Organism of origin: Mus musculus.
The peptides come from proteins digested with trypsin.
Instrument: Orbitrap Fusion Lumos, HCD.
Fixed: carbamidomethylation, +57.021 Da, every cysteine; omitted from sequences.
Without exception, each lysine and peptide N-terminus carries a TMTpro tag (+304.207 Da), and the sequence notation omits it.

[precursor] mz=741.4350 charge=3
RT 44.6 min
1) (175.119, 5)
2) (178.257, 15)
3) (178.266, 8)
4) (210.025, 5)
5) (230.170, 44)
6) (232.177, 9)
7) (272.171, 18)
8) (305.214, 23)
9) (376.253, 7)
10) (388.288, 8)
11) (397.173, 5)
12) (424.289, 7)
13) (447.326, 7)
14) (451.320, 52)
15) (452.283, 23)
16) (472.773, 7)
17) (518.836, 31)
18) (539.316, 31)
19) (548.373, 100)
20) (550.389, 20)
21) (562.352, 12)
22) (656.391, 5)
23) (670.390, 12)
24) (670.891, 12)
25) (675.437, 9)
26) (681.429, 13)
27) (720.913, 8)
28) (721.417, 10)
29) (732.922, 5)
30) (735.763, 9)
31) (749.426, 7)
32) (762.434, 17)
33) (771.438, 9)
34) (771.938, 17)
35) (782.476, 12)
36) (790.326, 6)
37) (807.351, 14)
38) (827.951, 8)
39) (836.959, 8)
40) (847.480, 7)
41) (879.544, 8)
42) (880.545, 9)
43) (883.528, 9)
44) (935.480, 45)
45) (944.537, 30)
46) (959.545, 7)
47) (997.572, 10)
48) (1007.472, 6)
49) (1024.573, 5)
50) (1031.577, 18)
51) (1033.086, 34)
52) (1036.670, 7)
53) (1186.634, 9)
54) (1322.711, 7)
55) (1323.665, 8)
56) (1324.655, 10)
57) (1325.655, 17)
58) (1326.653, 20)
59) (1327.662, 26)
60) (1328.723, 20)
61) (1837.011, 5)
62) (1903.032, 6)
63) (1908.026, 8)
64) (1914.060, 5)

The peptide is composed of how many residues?
The peptide has 12 residues.

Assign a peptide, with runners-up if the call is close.
AKLDSSETTMVK
Estimated probability: 99%
Other contenders: -

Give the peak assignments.
451.320: y_1; 550.389: y_2; 681.429: y_3; 782.476: y_4; 883.528: y_5; 1186.634: y_8; 376.253: b_1; 1036.670: b_4; 518.836: b_4^2+; 562.352: b_5^2+; 670.390: b_7^2+; 720.913: b_8^2+; 771.438: b_9^2+; 836.959: b_10^2+; 762.434: b_9-18^2+; 827.951: b_10-18^2+; 735.763: prec-17^3+; 305.214: whole tag; 670.891: b_7^2+ 13C; 721.417: b_8^2+ 13C
Likely also present: FSPPSDPK (2+), giving 539.316: b_2; 548.373: y_2; 847.480: y_5; 935.480: b_6; 944.537: y_6; 1031.577: y_7